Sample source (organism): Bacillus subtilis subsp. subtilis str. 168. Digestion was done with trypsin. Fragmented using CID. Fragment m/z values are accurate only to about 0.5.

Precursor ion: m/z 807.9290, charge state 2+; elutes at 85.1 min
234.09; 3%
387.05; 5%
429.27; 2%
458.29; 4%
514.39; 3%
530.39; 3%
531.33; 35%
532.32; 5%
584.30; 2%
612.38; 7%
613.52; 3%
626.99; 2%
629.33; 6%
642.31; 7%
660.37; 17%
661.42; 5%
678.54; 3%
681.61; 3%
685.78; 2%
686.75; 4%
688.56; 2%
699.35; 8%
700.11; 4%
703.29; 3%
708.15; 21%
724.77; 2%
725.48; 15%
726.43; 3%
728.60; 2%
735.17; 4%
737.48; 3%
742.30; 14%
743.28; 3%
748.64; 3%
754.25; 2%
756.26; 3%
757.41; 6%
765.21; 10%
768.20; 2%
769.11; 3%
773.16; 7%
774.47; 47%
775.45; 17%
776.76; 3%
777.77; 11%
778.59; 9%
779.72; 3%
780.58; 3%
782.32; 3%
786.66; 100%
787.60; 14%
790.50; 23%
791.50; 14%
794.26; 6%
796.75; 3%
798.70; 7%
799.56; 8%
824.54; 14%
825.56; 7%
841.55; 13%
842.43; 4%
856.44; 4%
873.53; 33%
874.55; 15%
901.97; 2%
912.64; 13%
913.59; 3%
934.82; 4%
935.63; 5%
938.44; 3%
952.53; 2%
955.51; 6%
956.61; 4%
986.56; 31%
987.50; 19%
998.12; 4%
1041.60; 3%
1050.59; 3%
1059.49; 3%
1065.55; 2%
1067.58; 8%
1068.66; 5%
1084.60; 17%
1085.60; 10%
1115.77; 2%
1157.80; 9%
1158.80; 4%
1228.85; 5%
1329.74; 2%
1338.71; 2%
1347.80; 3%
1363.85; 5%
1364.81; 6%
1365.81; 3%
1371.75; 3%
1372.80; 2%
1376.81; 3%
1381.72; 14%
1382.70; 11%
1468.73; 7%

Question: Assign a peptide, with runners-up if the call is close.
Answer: AEWAK(+43.01)LVNEPTVSK (good)

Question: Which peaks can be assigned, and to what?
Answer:
234.09 → y2
458.29 → b4
514.39 → y5-NH3
531.33 → y5
532.32 → y5+i
612.38 → b5-NH3
613.52 → b5-NH3+i
629.33 → b5
660.37 → y6
661.42 → y6+i
708.15 → y12^2
725.48 → b6-NH3
726.43 → b6-NH3+i
742.30 → b6
743.28 → b6+i
757.41 → y7-NH3
774.47 → y7
775.45 → y7+i
824.54 → b7-NH3
825.56 → b7-NH3+i
841.55 → b7
842.43 → b7+i
856.44 → y8-NH3
873.53 → y8
874.55 → y8+i
938.44 → b8-NH3
955.51 → b8
956.61 → b8+i
986.56 → y9
987.50 → y9+i
1067.58 → b9-NH3
1068.66 → b9-NH3+i
1084.60 → b9
1085.60 → b9+i
1157.80 → y10
1158.80 → y10+i
1364.81 → b12-NH3
1365.81 → b12-NH3+i
1381.72 → b12
1382.70 → b12+i
1468.73 → b13

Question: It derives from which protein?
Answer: Phosphoenolpyruvate-protein phosphotransferase (ptsI, P08838), residues 251 to 264.

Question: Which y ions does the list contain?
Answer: y2, y5, y6, y7, y8, y9, y10 and y12.

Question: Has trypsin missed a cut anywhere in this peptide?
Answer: The peptide contains none.

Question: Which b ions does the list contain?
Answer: b4, b5, b6, b7, b8, b9, b12 and b13.